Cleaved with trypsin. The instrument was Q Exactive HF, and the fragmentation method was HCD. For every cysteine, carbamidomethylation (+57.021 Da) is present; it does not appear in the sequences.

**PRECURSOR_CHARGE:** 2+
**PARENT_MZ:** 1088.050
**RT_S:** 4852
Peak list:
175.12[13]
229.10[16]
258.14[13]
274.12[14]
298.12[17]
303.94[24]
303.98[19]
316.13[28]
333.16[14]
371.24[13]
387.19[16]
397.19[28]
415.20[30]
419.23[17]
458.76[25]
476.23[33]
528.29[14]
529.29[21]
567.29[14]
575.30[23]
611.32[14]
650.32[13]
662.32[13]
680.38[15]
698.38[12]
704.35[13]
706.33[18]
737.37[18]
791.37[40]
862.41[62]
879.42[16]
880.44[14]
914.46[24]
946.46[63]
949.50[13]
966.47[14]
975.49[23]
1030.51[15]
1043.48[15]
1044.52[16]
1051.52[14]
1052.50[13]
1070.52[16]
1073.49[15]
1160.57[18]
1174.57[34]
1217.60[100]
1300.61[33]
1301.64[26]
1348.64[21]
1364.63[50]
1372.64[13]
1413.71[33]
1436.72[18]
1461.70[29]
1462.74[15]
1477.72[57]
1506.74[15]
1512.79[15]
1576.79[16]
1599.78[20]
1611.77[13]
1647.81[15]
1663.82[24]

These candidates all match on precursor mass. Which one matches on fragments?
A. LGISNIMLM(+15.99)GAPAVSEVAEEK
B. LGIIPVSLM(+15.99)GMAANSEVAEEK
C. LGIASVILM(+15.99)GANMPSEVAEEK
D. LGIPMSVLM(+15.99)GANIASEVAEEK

D. Matching b and y ions: 5 for A, 5 for B, 5 for C and 13 for D.

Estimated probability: 0.90
Assignments: 229.10 (internal PM), 258.14 (y2-H2O), 298.12 (internal PMS-H2O), 316.13 (internal PMS), 387.19 (y3-H2O), 415.20 (internal PMSV), 476.23 (y4), 528.29 (internal PMSVL), 575.30 (y5), 680.38 (b7-H2O), 704.35 (y6), 791.37 (y7), 862.41 (y8), 914.46 (y18-CH4SO 2+), 946.46 (y18 2+), 975.49 (y9), 1160.57 (y11), 1217.60 (y12), 1364.63 (y13), 1413.71 (y14-CH4SO), 1477.72 (y14), 1512.79 (y15-CH4SO), 1576.79 (y15), 1663.82 (y16)